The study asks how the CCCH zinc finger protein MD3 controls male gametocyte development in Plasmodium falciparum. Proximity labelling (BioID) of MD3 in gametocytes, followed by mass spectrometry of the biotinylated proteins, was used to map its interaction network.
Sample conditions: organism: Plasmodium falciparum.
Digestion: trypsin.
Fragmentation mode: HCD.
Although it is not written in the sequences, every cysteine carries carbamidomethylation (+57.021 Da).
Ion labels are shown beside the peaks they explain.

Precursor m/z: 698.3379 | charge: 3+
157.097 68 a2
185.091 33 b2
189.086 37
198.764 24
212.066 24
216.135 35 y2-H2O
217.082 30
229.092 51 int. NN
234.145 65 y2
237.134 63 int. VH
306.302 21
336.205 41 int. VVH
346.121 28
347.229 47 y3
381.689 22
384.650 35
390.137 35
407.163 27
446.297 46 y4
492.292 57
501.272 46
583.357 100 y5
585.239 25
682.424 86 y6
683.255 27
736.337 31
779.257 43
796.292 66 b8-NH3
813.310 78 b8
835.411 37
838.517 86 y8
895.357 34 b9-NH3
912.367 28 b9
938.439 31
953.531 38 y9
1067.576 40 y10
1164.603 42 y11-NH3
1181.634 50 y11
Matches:
  SPGNDNNNVNNDGVVHVLSK (0.98)
Formula: C85H137N29O33
Mass error: -0.7 ppm
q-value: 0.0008
Measured neutral mass: 2091.992 Da
Order not fixed by the main ion series: S1-P2, G3-N8, G13-V14, S19-K20